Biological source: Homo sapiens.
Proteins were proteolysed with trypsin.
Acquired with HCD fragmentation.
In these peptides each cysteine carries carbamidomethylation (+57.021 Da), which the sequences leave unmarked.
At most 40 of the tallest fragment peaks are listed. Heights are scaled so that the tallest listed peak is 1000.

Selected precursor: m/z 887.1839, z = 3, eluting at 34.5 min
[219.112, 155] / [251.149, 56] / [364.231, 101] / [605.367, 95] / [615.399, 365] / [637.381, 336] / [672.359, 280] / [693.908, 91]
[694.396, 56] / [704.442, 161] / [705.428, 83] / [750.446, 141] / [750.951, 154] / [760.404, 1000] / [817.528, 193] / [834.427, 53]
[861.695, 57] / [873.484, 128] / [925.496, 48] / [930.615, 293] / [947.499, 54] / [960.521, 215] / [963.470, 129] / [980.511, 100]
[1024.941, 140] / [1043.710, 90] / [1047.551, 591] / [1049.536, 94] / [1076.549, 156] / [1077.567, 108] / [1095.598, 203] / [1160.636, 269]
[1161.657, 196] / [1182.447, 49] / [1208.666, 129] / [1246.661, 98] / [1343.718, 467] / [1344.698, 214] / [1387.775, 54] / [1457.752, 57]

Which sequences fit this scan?
LHLLQVLILNDNLLSSLPNNLFR, confident

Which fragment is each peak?
251.149 = b2 | 364.231 = b3 | 605.367 = b5 | 693.908 = b12++ | 694.396 = y12++ | 704.442 = b6 | 750.446 = b13++ | 750.951 = b13++ M+1 | 760.404 = y6 | 817.528 = b7 | 873.484 = y7 | 930.615 = b8 | 960.521 = y8 | 1043.710 = b9 | 1047.551 = y9 | 1160.636 = y10 | 1387.775 = y12

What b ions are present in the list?
b2, b3, b5, b6, b7, b8, b9, b12 and b13.

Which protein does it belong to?
SLIT and NTRK-like protein 5 (SLITRK5, O94991), residues 176 to 198.